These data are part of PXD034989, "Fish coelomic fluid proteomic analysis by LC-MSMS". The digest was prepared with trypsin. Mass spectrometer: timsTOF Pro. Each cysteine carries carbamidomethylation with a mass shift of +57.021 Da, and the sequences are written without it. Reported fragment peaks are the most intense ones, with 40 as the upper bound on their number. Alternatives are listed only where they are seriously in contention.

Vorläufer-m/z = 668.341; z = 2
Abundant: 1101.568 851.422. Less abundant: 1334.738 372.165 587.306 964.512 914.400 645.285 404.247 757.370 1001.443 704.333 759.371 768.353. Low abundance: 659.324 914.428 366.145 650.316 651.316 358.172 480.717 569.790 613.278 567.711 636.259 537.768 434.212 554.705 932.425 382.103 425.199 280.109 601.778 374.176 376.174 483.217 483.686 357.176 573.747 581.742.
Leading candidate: YAHICSLSSIGK
Confidence: fairly high, 90%
Mods: only the fixed ones | Chemical formula: C58H94N16O18S | Monoisotopic mass: 1334.6653 Da | Explained intensity: 47% | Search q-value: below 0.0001 | Measured neutral mass: 1334.667 Da
Peak assignments: 404.247 is y4; 851.422 is y8; 964.512 is y9 +I; 1101.568 is y10 +H; 372.165 is b3 +YAH; 645.285 is b5 +IC; 932.425 is b8 +SLS; 914.428 is b8-18; 1001.443 is b9-18; 659.324 is p-18^2+